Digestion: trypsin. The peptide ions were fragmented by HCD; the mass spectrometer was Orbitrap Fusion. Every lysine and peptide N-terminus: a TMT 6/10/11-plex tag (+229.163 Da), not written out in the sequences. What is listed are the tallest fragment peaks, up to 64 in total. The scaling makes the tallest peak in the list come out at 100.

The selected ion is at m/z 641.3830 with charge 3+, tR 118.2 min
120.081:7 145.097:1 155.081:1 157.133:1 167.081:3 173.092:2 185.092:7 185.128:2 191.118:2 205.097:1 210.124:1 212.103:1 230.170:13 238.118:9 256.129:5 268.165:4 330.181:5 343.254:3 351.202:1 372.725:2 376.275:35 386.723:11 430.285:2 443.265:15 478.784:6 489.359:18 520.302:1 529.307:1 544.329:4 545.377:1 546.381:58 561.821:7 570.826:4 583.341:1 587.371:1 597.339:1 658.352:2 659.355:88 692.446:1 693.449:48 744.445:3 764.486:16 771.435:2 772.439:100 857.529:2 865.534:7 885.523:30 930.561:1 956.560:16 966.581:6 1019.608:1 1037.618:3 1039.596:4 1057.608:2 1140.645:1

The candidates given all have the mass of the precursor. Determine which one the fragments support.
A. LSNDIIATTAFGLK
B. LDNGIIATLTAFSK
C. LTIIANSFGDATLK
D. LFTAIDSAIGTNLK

A fits best. b and y ions matched: 16 for A, 2 for B, 3 for C and 3 for D.

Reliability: 99%
Fragment assignments: 376.28 [y1] | 489.36 [y2] | 546.38 [y3] | 693.45 [y4] | 764.49 [y5] | 865.53 [y6] | 966.58 [y7] | 1037.62 [y8] | 343.25 [b1] | 430.29 [b2] | 544.33 [b3] | 659.36 [b4] | 772.44 [b5] | 885.52 [b6] | 956.56 [b7] | 1057.61 [b8] | 1019.61 [y8-H2O] | 1039.60 [b8-H2O] | 1140.65 [b9-H2O] | 744.45 [a5] | 857.53 [a6] | 145.10 [int(AT-CO)] | 155.08 [int(AT-H2O)] | 157.13 [int(IA-CO)] | 173.09 [int(AT)] | 185.13 [int(IA)] | 205.10 [int(FG)] | 120.08 [F immonium] | 230.17 [intact tag]